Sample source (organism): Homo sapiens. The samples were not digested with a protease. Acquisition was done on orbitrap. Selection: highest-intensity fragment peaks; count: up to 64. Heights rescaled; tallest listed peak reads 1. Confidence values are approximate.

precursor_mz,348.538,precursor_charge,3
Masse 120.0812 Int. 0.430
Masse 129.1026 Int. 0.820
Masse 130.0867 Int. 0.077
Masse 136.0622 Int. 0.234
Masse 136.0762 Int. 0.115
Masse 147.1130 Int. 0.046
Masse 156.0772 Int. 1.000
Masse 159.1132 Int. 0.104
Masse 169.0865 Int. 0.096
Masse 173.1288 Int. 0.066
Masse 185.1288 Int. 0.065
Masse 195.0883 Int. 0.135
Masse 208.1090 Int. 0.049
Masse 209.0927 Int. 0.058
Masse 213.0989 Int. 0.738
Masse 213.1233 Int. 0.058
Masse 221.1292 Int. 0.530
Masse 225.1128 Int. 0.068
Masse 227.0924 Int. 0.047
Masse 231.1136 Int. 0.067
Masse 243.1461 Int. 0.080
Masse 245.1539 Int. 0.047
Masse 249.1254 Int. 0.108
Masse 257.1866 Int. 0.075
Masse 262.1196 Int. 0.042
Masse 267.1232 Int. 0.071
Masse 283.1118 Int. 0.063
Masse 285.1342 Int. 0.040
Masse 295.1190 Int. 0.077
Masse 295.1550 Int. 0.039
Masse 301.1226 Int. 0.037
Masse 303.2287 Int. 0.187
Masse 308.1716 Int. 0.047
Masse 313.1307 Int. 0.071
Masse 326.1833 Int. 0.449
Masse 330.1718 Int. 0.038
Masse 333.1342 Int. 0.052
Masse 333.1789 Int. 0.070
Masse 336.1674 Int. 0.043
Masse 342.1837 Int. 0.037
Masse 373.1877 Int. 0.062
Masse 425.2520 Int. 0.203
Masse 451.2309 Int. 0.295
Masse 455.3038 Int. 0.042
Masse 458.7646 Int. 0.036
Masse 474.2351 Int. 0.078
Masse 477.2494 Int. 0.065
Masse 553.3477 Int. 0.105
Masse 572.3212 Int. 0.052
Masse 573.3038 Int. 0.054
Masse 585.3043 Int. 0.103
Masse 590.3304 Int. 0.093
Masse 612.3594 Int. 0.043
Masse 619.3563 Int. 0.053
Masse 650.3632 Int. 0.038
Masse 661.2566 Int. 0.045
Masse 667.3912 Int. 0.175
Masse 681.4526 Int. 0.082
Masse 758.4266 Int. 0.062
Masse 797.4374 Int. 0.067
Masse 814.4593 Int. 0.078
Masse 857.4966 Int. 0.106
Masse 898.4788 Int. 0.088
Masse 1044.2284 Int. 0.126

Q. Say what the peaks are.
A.
156.0772: y1 +H
213.0989: y2 +G
326.1833: y3 +L
425.2520: y4 +V
553.3477: y5 +K
667.3912: y6 +N
814.4593: y7 +F
619.3563: b5
195.0883: y2-H2O
308.1716: y3-H2O
650.3632: y6-NH3
797.4374: y7-NH3
898.4788: y8-NH3
213.1233: b2-NH3
474.2351: b4-NH3
221.1292: internal TF-CO
231.1136: internal TF-H2O
243.1461: internal NK
249.1254: internal TF
262.1196: internal FN
120.0812: imm. F

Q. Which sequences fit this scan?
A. KTFNKVLGH (prob. 99%)

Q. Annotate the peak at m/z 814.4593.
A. That's y7 at m/z 814.4593, in other words the last 7 residues (FNKVLGH), charge 1+.

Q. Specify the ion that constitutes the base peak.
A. The signal at m/z 156.0772 is annotated y1: the last residue (H), charge 1+.

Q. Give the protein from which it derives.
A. Ganglioside-induced differentiation-associated protein 1 (GDAP1, Q8TB36), residues 287 to 295.

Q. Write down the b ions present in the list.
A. b5.